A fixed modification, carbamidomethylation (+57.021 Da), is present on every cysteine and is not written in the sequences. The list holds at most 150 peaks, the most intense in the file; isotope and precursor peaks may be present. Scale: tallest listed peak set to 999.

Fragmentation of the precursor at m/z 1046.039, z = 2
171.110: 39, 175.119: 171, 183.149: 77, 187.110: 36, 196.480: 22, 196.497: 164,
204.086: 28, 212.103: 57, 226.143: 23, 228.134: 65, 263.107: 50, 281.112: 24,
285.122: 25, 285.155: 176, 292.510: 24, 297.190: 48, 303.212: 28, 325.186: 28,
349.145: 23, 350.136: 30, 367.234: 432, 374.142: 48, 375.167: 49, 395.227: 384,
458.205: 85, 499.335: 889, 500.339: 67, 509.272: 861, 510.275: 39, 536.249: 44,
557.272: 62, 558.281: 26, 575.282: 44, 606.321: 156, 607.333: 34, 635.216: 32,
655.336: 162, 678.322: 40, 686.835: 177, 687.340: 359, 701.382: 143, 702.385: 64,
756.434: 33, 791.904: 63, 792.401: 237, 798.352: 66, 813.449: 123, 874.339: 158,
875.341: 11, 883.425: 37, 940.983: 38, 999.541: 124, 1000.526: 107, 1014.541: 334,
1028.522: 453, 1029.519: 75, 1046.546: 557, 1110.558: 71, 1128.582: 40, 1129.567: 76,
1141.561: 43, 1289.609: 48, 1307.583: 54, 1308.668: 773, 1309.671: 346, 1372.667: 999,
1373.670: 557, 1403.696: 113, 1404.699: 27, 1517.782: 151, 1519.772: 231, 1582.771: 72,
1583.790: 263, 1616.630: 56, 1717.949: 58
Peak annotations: y1 +R (175.119), y2 +K (303.212), y4 +PV (499.335), y7 +AAD (756.434), y8 +G (813.449), y9 +W (999.541), y10 +E (1128.582), y12 +PM(ox) (1372.667), y12²⁺ (686.835), y14²⁺ +PL (791.904), b4 (395.227), b5 +N (509.272), b6 +P (606.321), y10-H2O (1110.558), y12-CH4SO (1308.668), y12-NH3²⁺ (678.322), a4 (367.234), internal NP (212.103), internal IN (228.134), internal GIN (285.155), internal INP (325.186), y4 M+1 (500.339), b5 M+1 (510.275), y12-CH4SO M+1 (1309.671), y12 M+1 (1373.670)
Call: (pyro)-QIGINPLPM(ox)EWGAADPVKR - secure, 99%
Chemical formula: C94H147N25O27S
Share of listed intensity explained: 57%
Observed mass: 2090.063 Da
Order not fixed by the main ion series: Q1-I4, P8-M9, A13-D15, P16-V17
Probable co-eluting peptide: M(ox)VQTVIDFLPETPNLETK/2 at m/z 1046.04, with b3 (375.167), b5 (575.282), y6 (701.382), y9 (1028.522), y12 (1403.696)

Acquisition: Sample organism: Sordaria macrospora. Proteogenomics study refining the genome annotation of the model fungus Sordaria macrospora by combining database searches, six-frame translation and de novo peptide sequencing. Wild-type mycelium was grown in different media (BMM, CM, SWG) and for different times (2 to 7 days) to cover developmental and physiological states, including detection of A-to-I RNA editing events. The sample: strain: R19027 (wild type); genotype: wild type; genome: PRJNA391581; material: mycelium; time: 7 days; medium: BMM liquid medium; method: trypsin digestion, pH 8. The digesting enzyme was trypsin.